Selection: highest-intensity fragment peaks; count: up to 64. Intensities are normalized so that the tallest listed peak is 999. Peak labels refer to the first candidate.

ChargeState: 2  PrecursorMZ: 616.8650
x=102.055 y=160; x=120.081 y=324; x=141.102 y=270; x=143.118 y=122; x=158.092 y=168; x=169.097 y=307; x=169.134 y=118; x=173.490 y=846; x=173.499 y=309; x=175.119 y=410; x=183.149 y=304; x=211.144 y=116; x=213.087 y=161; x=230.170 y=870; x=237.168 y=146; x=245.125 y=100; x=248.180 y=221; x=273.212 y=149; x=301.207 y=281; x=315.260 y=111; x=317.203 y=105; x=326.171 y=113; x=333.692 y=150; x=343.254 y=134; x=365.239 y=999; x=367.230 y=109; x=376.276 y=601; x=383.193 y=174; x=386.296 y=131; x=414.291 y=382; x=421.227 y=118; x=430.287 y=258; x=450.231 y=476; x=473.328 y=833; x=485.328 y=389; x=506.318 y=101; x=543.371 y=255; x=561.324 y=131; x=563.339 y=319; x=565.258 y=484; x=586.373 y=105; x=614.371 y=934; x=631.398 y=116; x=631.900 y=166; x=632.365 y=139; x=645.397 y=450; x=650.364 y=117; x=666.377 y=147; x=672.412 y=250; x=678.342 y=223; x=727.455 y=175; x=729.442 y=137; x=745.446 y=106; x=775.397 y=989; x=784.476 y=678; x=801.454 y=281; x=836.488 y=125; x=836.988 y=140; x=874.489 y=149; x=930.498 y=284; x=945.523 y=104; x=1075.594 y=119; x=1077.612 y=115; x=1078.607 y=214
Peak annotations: 175.119 = y1; 343.254 = b1; 414.291 = b2; 632.365 = b4; 745.446 = b5; 874.489 = b6; 945.523 = b7; 158.092 = y1-NH3; 315.260 = a1; 386.296 = a2; 473.328 = a3; 102.055 = immonium E; 230.170 = cleaved tag
Peptide: [+229.1629]-LASMLEALR
Chance of being right: 0.90
Competing matches: n/a
Molecular formula: C51[13C]4H98N13[15N]O15S
Calculated monoisotopic mass: 1231.7161 Da
Error: -0.6 ppm
Explained intensity: 21%

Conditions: Derived from Sus scrofa domesticus. Digestion protease: trypsin. Instrument: Orbitrap Fusion; fragmentation: HCD.